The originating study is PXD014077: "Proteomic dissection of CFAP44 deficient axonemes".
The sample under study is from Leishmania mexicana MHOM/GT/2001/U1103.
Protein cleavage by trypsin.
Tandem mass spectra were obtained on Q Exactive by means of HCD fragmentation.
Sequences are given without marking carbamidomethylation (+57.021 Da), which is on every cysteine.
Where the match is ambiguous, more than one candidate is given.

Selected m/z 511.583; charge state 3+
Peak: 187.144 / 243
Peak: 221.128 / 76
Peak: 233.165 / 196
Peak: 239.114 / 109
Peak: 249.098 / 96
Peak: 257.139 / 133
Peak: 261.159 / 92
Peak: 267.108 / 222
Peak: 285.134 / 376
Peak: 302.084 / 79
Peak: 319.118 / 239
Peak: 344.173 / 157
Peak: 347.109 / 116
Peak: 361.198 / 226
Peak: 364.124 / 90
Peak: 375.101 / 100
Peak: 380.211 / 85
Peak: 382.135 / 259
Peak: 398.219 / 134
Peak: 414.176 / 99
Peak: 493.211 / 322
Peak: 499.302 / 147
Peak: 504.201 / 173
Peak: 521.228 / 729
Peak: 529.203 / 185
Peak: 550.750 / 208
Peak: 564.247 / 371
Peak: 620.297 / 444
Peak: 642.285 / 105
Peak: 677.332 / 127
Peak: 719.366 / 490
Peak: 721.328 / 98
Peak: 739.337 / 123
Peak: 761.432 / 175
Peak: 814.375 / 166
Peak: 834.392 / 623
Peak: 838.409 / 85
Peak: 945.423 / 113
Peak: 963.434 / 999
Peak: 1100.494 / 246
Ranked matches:
- ATLFHEDVVCWR: high
Explained intensity: 72%
Source protein: Clathrin heavy chain (LMXM_36_1630, E9AST4)
Protein's organism: Leishmania mexicana
Residues whose order the peaks leave open: A1-F4, W11-R12
Identified fragments: 361.198 [y2+] | 521.228 [y3+] | 620.297 [y4+] | 719.366 [y5+] | 834.392 [y6+] | 963.434 [y7+] | 1100.494 [y8+] | 550.750 [y8++] | 814.375 [b7+] | 344.173 [y2-NH3+] | 504.201 [y3-NH3+] | 945.423 [y7-H2O+] | 233.165 [internal LF-CO] | 239.114 [internal HE-CO] | 249.098 [internal HE-H2O] | 257.139 [internal FH-CO] | 261.159 [internal LF] | 267.108 [internal HE] | 285.134 [internal FH] | 364.124 [internal HED-H2O] | 382.135 [internal HED] | 398.219 [internal LFH] | 414.176 [internal FHE] | 529.203 [internal FHED]